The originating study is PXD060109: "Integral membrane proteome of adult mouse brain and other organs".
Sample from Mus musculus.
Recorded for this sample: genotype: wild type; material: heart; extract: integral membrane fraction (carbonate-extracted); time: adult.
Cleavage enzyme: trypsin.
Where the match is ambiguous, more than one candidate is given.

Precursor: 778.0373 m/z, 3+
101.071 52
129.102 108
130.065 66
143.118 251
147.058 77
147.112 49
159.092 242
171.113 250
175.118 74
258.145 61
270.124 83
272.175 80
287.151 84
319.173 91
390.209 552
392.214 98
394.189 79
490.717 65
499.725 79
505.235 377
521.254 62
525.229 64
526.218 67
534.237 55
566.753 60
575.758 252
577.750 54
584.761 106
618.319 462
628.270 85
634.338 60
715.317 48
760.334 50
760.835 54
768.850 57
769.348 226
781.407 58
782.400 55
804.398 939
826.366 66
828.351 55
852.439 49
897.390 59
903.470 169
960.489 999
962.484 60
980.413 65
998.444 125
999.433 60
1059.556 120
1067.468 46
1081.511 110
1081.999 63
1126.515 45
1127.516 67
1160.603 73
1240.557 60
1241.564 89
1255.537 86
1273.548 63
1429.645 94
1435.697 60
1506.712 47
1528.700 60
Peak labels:
y1 175.118
y3 319.173
y4 390.209
y5 505.235
y6 618.319
y7 804.398
y8 903.470
y9 960.489
y10 1059.556
y11 1160.603
y13 1435.697
b2 171.113
b3 258.145
b8 826.366
b10 998.444
b10^2 499.725
b12 1273.548
b14 1429.645
b14^2 715.317
b15 1528.700
y7-NH3^2 394.189
b11-H2O^2 577.750
b12-H2O 1255.537
b12-H2O^2 628.270
a2 143.118
imm Q 101.071
imm W 159.092
Shortlist: {"VASEQSSHATC[+71.0371]TVGVWIDAGSR": 0.90}
Mods: propionamide on C11; Calculated mass: 2331.0914 Da; Error: -0.6 ppm; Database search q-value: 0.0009; Species: Mus musculus; Precursor neutral mass: 2331.090 Da; Order not shown by the fragments: V1-A2, E4-H8, G20-S21